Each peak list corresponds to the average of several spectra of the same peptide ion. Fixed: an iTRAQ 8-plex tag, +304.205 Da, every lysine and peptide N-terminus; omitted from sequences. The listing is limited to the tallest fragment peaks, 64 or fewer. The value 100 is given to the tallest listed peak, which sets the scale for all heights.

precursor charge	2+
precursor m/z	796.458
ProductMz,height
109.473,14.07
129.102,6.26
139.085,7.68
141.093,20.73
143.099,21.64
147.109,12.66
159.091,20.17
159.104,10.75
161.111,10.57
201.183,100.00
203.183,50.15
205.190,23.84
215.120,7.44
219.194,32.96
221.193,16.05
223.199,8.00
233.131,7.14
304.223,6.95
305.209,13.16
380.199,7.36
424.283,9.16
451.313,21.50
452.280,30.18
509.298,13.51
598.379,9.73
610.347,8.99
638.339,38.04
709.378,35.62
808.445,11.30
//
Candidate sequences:
* FGEAVWFK (prob. 0.99)
Cleavages seen: 7 of 7
Residues whose order the peaks leave open: none
Peak annotations:
ion	m/z
immonium W	159.09
intact tag	305.21
a1	424.28
y1	451.31
b1	452.28
b2	509.30
y2	598.38
a3	610.35
b3	638.34
b4	709.38
b5	808.45

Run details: Organism(s): Arabidopsis thaliana. Ions fragmented via HCD.